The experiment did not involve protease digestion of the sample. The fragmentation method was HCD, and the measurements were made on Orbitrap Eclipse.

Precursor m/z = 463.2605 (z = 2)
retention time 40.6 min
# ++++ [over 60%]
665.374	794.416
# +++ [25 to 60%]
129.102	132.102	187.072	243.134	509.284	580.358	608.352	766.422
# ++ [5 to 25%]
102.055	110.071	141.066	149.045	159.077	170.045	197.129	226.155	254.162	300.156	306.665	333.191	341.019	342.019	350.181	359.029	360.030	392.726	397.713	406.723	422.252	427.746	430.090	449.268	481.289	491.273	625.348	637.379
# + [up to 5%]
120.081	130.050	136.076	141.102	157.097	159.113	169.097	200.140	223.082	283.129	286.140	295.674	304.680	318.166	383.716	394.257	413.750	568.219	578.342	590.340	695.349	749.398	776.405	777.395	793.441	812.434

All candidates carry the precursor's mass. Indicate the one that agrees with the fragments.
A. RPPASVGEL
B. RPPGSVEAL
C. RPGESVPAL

A, that is, RPPASVGEL.

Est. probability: 99%
Interpreted peaks:
m/z 102.055: immonium E
m/z 129.102: internal VG-CO
m/z 132.102: y(1)
m/z 141.066: internal AS-H2O
m/z 141.102: internal PA-CO
m/z 157.097: internal VG
m/z 159.077: internal AS
m/z 169.097: internal PA
m/z 187.072: internal GE
m/z 243.134: y(2)-H2O
m/z 254.162: b(2)
m/z 286.140: internal VGE
m/z 295.674: b(6)-H2O²⁺
m/z 300.156: y(3)-H2O
m/z 304.680: b(6)²⁺
m/z 318.166: y(3)
m/z 333.191: b(7)²⁺
m/z 394.257: a(4)
m/z 397.713: b(8)²⁺
m/z 422.252: b(4)
m/z 481.289: a(5)
m/z 491.273: b(5)-H2O
m/z 509.284: b(5)
m/z 580.358: a(6)
m/z 590.340: b(6)-H2O
m/z 608.352: b(6)
m/z 637.379: a(7)
m/z 665.374: b(7)
m/z 766.422: a(8)
m/z 776.405: b(8)-H2O
m/z 777.395: b(8)-NH3
m/z 794.416: b(8)